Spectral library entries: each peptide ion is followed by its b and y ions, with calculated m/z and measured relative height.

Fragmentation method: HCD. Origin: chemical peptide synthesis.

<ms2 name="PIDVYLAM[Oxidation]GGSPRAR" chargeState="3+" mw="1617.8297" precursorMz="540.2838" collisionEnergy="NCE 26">
<mz>175.119 211.144 326.171 350.696 424.214 425.239 459.732 516.274 597.806 647.340 687.348 700.385 704.854 761.396</mz>
<intensity>6 22 20 2 2 9 8 22 36 24 4 3 100 26</intensity>
<label>"y1+" "b2+" "b3+" "y7++" "y8++" "b4+" "y9++" "y10++" "y11++" "y12++" "b13++" "y7+" "y13++" "y14++"</label>
</ms2>

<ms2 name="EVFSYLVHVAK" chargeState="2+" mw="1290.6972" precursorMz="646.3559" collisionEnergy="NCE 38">
<mz>147.113 218.150 229.118 317.218 333.719 376.187 415.250 454.277 458.766 532.300 553.346 626.282 666.430 739.366 829.493 838.435 916.525 975.493 1063.594 1074.562 1162.662</mz>
<intensity>25 34 92 39 2 5 7 100 4 2 46 1 35 2 26 1 33 1 18 1 1</intensity>
<label>"y1+" "y2+" "b2+" "y3+" "y6++" "b3+" "y7++" "y4+" "y8++" "y9++" "y5+" "b5+" "y6+" "b6+" "y7+" "b7+" "y8+" "b8+" "y9+" "b9+" "y10+"</label>
</ms2>

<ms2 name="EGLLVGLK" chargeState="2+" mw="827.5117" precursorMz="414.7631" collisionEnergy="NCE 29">
<mz>147.113 187.071 208.647 260.197 265.189 300.155 317.218 321.731 413.239 416.287 529.371 642.455 699.476</mz>
<intensity>36 7 1 13 4 3 100 2 1 91 53 9 10</intensity>
<label>"y1+" "b2+" "y4++" "y2+" "y5++" "b3+" "y3+" "y6++" "b4+" "y4+" "y5+" "y6+" "y7+"</label>
</ms2>

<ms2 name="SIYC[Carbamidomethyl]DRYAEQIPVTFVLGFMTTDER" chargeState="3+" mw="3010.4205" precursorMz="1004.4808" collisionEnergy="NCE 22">
<mz>175.119 304.162 419.188 520.236 584.787 621.284 643.777 700.319 708.845 748.846 752.324 798.380 806.906 848.904 899.393 922.438 927.477 956.414 971.972 1028.514 1057.025 1069.498 1130.559 1168.567 1196.079 1315.635 1399.631 1416.683 1595.752 1612.804</mz>
<intensity>4 6 5 10 2 19 3 18 2 7 22 19 17 18 31 16 2 100 38 18 10 46 5 15 3 10 26 13 4 4</intensity>
<label>"y1+" "y2+" "y3+" "y4+" "y10++" "y5+" "b10++" "b11++" "y12++" "b12++" "y6+" "b13++" "y14++" "b14++" "y7+" "b15++" "y16++" "y8+" "b16++" "b17++" "b18++" "y9+" "b19++" "y10+" "b20++" "y11+" "b11+" "y12+" "b13+" "y14+"</label>
</ms2>

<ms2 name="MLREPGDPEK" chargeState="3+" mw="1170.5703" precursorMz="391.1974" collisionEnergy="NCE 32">
<mz>147.113 187.108 201.120 245.132 265.641 276.155 321.658 342.679 373.208 400.192 401.233 464.230 488.235 513.240 520.772 530.276 545.257 642.309 684.350 799.377 896.429</mz>
<intensity>65 6 2 3 2 18 2 1 100 1 9 7 2 3 28 21 6 7 4 9 1</intensity>
<label>"y1+" "y3++" "b3++" "b2+" "b4++" "y2+" "y6++" "b6++" "y3+" "b7++" "b3+" "y8++" "y4+" "b9++" "y9++" "b4+" "y5+" "y6+" "b6+" "b7+" "b8+"</label>
</ms2>

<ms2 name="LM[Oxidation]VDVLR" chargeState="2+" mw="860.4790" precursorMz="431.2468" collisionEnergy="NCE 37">
<mz>175.119 261.127 288.203 387.271 502.298 601.367 748.402</mz>
<intensity>66 20 14 96 62 100 11</intensity>
<label>"y1+" "b2+" "y2+" "y3+" "y4+" "y5+" "y6+"</label>
</ms2>

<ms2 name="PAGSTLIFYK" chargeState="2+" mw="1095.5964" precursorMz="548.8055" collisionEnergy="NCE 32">
<mz>147.113 169.097 226.119 310.176 313.151 414.198 457.245 527.282 570.329 640.366 683.413 784.460 787.435 871.492 928.514 999.551</mz>
<intensity>38 57 18 39 10 6 55 23 20 17 8 12 7 10 100 89</intensity>
<label>"y1+" "b2+" "b3+" "y2+" "b4+" "b5+" "y3+" "b6+" "y4+" "b7+" "y5+" "y6+" "b8+" "y7+" "y8+" "y9+"</label>
</ms2>

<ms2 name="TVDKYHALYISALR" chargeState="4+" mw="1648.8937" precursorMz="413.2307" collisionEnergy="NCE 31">
<mz>175.119 180.124 201.123 223.640 288.203 316.150 359.240 372.687 408.206 446.272 464.748 546.280 559.356 602.822 607.309 722.420 744.367 815.405 928.489 1091.552</mz>
<intensity>28 1 32 5 34 3 49 8 26 100 21 13 4 1 1 1 3 11 10 3</intensity>
<label>"y1+" "y3++" "b2+" "y4++" "y2+" "b3+" "y3+" "b6++" "b7++" "y4+" "b8++" "b9++" "y5+" "b10++" "b5+" "y6+" "b6+" "b7+" "b8+" "b9+"</label>
</ms2>

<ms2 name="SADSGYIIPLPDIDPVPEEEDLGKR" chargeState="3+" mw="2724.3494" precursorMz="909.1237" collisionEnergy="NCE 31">
<mz>159.076 175.119 274.103 303.214 360.235 361.135 418.157 473.319 488.241 536.767 581.220 586.301 588.346 634.828 692.341 694.304 717.389 748.883 807.388 846.432 854.923 904.441 911.465 959.991 975.474 1016.534 1017.525 1072.527 1171.595 1268.648 1383.675 1457.716 1496.759 1611.786 1708.839 1918.976</mz>
<intensity>13 12 16 1 3 7 12 23 1 51 40 1 7 15 5 37 6 5 15 12 100 3 11 82 4 40 24 82 3 78 20 2 6 3 14 3</intensity>
<label>"b2+" "y1+" "b3+" "y2+" "y3+" "b4+" "b5+" "y4+" "y8++" "y9++" "b6+" "y10++" "y5+" "y11++" "y12++" "b7+" "y6+" "y13++" "b8+" "y7+" "y15++" "b9+" "y16++" "y17++" "y8+" "y18++" "b10+" "y9+" "y10+" "y11+" "y12+" "b14+" "y13+" "y14+" "y15+" "y17+"</label>
</ms2>

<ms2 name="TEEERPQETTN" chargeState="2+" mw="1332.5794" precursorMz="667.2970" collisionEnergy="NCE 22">
<mz>133.061 231.098 234.108 335.156 360.140 464.199 489.183 500.223 550.746 552.252 592.257 601.270 616.773 645.284 689.310 742.337 845.411 870.395 974.454 999.438 1100.485 1103.496 1201.533</mz>
<intensity>35 40 52 30 10 10 7 6 28 10 100 57 2 48 37 2 12 23 14 54 67 42 38</intensity>
<label>"y1+" "b2+" "y2+" "y3+" "b3+" "y4+" "b4+" "b8++" "b9++" "y9++" "y5+" "b10++" "y10++" "b5+" "y6+" "b6+" "y7+" "b7+" "y8+" "b8+" "b9+" "y9+" "b10+"</label>
</ms2>